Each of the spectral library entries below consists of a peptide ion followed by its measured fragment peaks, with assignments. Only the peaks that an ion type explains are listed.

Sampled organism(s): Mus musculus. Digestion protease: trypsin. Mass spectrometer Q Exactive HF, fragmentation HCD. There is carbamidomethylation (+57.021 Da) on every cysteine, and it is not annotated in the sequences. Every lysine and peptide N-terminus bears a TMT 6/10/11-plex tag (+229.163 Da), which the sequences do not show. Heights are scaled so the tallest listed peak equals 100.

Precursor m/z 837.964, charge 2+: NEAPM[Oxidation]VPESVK
230.1704 100 cleaved tag
314.1344 3 PES internal
316.2184 10 a1
344.2135 24 b1
376.2753 35 y1
445.2611 21 a2
473.2560 59 b2
475.3450 12 y2
516.2979 13 a3
544.2929 49 b3
562.3763 19 y3
641.3443 4 b4
724.3828 21 b5-CH4SO
788.3813 3 b5
788.4716 59 y5
805.9619 3 p-CH4SO^2
806.4619 4 p-CH4SO^2 isotope
823.4512 16 b6-CH4SO
887.4457 3 b6
1067.6293 19 y8-CH4SO
P(correct): 99%

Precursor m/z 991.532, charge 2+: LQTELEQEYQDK
136.0759 2 imm(Y)
230.1136 2 QT internal
230.1703 100 cleaved tag
315.2589 18 a1
343.2538 29 b1
359.1553 3 QTE internal
376.2752 48 y1
443.3181 6 a2
471.3124 23 b2
491.3023 10 y2
544.3645 6 a3
554.3511 2 b3-H2O
572.3606 8 b3
619.3606 7 y3
673.4083 9 a4
701.4025 29 b4
782.4252 6 y4
786.4919 3 a5
814.4877 13 b5
911.4641 6 y5
915.5328 2 a6
943.5301 11 b6
1039.5232 2 y6
1071.5868 7 b7
1168.5637 2 y7
1172.6348 2 a8
1200.6293 7 b8
1281.6544 2 y8
1511.7380 2 y10
P(correct): 99%

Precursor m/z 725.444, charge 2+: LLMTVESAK
173.1284 2 TV-CO internal
201.1232 2 TV internal
230.1703 100 cleaved tag
315.2589 29 a1
343.2538 47 b1
376.2755 19 y1
428.3430 3 a2
447.3126 8 y2
456.3381 30 b2
534.3449 15 y3
559.3837 3 a3
587.3777 16 b3
663.3871 10 y4
670.4127 2 b4-H2O
688.4265 15 b4
762.4550 6 y5
769.4850 2 b5-H2O
787.4963 4 b5
863.5027 7 y6
916.5385 7 b6
985.5546 2 b7-H2O
994.5448 9 y7
1003.5728 2 b7
1107.6251 2 y8
P(correct): 99%

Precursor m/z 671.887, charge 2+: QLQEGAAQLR
158.0926 26 y1-NH3
175.1192 62 y1
200.1031 19 AQ internal
214.1552 5 LQ-CO internal
230.1705 100 cleaved tag
242.1501 8 LQ internal
258.1086 7 QE internal
271.1765 12 y2-NH3
288.2028 10 y2
313.1872 5 AQL internal
315.1308 4 QEG internal
330.2336 30 a1
358.2285 54 b1
399.2346 4 y3-NH3
443.3183 8 a2
471.3130 22 b2
487.2976 5 y4
571.3772 5 a3
598.3314 4 y6-NH3
599.3719 24 b3
615.3577 31 y6
728.4148 11 b4
744.4006 9 y7
785.4362 28 b5
828.4781 10 a6
855.4315 5 y8-NH3
856.4734 27 b6
872.4587 12 y8
927.5106 18 b7
985.5433 20 y9
1055.5698 4 b8
P(correct): 99%

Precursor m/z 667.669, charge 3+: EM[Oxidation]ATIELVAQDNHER
175.1190 74 y1
215.1392 27 TI internal
230.1701 100 cleaved tag
243.1340 16 IE internal
304.1608 9 y2
359.2124 32 b1
367.1359 10 DNH internal
441.2204 9 y3
506.2481 15 b2
538.2366 40 y4-NH3
549.2912 13 a3
555.2633 73 y4
577.2844 49 b3
614.3339 47 b4-CH4SO
660.3217 33 b4-H2O
678.3328 70 b4
727.4185 15 b5-CH4SO
763.4195 7 a5
791.4175 39 b5
798.3483 35 y6
852.3575 15 y7-NH3
856.4597 51 b6-CH4SO
869.3852 86 y7
920.4605 62 b6
968.4534 28 y8
969.5388 11 b7-CH4SO
1033.5404 9 b7
1081.5349 8 y9
1210.5784 13 y10
P(correct): 99%

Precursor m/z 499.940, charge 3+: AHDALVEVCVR
133.0432 15 imm(C(cam))
158.0925 9 y1-NH3
175.1191 36 y1
185.1650 9 LV-CO internal
201.1235 13 VE-CO internal
211.1079 4 VE-H2O internal
213.1600 5 LV internal
219.6367 50 b2^2
229.1184 17 VE internal
230.1704 24 cleaved tag
232.1116 23 VC-CO internal
257.1610 9 y2-NH3
260.1065 18 VC internal
273.2124 9 a1
274.1874 9 y2
277.1503 100 b3^2
301.2071 30 b1
312.6688 33 b4^2
328.1864 4 VEV internal
342.2020 2 LVE internal
371.1381 10 EVC-H2O internal
389.1491 8 EVC internal
410.2711 8 a2
417.1914 14 y3-NH3
434.2180 16 y3
438.2661 31 b2
488.2167 3 VEVC internal
516.2602 4 y4-NH3
533.2866 34 y4
553.2935 63 b3
596.3350 5 a4
624.3308 37 b4
644.3185 8 y5-H2O
662.3292 44 y5
709.4189 5 a5
737.4152 6 b5
761.3976 31 y6
874.4821 8 y7
P(correct): 99%